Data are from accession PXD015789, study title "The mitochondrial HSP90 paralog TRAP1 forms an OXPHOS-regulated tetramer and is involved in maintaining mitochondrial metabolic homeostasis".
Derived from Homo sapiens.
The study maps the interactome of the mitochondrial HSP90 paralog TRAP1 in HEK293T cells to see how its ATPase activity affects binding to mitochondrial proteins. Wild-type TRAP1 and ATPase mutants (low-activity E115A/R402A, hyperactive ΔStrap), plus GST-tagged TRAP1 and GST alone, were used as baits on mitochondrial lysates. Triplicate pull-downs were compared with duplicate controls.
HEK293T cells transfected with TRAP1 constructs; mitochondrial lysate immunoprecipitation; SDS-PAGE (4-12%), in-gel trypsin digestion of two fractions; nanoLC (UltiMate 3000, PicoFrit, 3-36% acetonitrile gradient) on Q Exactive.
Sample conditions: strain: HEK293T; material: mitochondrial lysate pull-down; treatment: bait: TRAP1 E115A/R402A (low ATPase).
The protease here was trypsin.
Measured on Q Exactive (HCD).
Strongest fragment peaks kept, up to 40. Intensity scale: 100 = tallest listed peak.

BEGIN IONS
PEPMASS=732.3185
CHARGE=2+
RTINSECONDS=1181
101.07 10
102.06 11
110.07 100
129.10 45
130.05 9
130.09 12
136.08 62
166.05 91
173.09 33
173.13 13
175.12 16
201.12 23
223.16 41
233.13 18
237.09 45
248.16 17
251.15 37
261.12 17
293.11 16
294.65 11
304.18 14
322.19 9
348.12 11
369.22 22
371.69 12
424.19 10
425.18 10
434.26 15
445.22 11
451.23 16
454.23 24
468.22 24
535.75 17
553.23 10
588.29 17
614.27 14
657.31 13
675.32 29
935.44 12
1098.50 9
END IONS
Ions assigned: y1 +M[+15.9949] (166.05), y2 +A (237.09), b2 +HL (251.15), b3 +A (322.19), b4 +E (451.23), b5 +H (588.29), b6 +S (675.32), b8 +PY (935.44), b8++ (468.22), b9 +Y (1098.50), b10++ +E (614.27), y2-CH4SO (173.09), y3-H2O (348.12), b3-H2O (304.18), b6-H2O (657.31), a2 (223.16), internal PY-CO (233.13), internal PY (261.12), internal YE (293.11), internal PYY (424.19), internal AEHS (425.18), internal PYYE (553.23), E immonium (102.06), H immonium (110.07), Y immonium (136.08)
Plausible peptides:
1) HLAEHSPYYEAM[+15.9949], 0.99
Monoisotopic mass: 1462.6187 Da
Matched intensity: 72%
Backbone bonds with an ion: 9 of 11
Organism: Homo sapiens
Neutral mass: 1462.622 Da
Termini: one end was not made by the enzyme
Residues whose order the peaks leave open: H1-L2, P7-Y8